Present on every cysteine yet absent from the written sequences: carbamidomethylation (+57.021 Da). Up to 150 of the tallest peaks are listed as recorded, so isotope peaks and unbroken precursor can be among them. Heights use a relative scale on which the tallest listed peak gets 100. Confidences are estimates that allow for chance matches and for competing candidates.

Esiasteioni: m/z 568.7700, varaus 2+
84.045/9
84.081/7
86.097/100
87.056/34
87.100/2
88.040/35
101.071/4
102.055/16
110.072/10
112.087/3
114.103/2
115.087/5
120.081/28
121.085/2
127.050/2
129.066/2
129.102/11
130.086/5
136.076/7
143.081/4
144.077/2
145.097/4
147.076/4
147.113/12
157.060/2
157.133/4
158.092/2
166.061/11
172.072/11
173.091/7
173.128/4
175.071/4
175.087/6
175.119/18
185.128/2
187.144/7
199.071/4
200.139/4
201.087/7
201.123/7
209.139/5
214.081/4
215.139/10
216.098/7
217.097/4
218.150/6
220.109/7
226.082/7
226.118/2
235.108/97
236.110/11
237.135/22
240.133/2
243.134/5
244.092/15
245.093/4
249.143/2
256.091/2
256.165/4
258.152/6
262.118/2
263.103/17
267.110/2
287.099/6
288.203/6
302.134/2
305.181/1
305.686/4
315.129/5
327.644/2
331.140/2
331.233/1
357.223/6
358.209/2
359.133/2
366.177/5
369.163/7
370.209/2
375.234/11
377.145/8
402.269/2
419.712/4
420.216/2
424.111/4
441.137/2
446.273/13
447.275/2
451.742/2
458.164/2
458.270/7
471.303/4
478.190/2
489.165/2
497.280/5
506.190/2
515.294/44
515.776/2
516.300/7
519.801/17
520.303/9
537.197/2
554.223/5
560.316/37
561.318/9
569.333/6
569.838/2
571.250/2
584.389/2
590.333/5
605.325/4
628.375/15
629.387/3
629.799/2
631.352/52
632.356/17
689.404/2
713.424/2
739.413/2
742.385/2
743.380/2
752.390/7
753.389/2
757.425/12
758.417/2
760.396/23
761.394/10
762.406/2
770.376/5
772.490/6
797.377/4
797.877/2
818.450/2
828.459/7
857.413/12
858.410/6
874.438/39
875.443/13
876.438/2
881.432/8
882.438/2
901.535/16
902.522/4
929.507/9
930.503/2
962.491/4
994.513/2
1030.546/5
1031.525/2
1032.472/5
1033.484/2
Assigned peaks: 84.05: E-18 immonium | 86.10: L/I immonium | 87.06: N immonium | 87.10: L/I immonium iso1 | 88.04: a1 | 102.06: E immonium | 112.09: R-17 immonium | 120.08: F immonium | 121.09: F immonium iso1 | 158.09: y1-17 | 173.09: EA-28 internal | 173.13: SL-28 internal | 175.12: y1 | 201.09: EA internal | 201.12: SL internal | 216.10: NE-28 internal | 226.08: NE-18 internal | 235.11: a2 | 236.11: a2 iso1 | 244.09: NE internal | 245.09: NE internal iso1 | 262.12: FN internal | 263.10: b2 | 288.20: y2 | 315.13: NEA internal | 357.22: y3-18 | 358.21: y3-17 | 359.13: b3-18 | 375.23: y3 | 377.15: b3 | 446.27: y4 | 447.28: y4 iso1 | 478.19: a4 | 489.17: b4-17 | 506.19: b4 | 560.32: y5 | 561.32: y5 iso1 | 631.35: y6 | 632.36: y6 iso1 | 742.39: y7-18 | 760.40: y7 | 761.39: y7 iso1 | 857.41: y8-17 | 858.41: y8-17 iso1 | 874.44: y8 | 875.44: y8 iso1 | 876.44: y8 iso2
Sequences that fit:
  DFNEANASLR [0.99]
Formula: C47H73N15O18
Monoisotopic mass: 1135.5258 Da
Mass error: -0.3 ppm
Backbone bonds with an ion: 8 of 9
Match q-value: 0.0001
Species: Giardia intestinalis
Observed mass: 1135.525 Da
Probably mixed in: AAIEFTQATGK (2+, m/z 568.80): 143.08: b2 | 147.11: y1 | 256.17: b3 | 305.18: y3 | 605.33: y6 | 752.39: y7 | 881.43: y8

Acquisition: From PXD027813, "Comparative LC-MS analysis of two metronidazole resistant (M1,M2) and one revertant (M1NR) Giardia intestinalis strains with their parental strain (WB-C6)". Organism(s): Giardia lamblia ATCC 50803. The sample: material: trophozoite cells; medium: TYI-S-33; strain: WB-C6; genotype: parental, metronidazole sensitive. Proteolytic enzyme: trypsin. Peptides were fragmented with HCD and the spectra were recorded on Q Exactive Plus.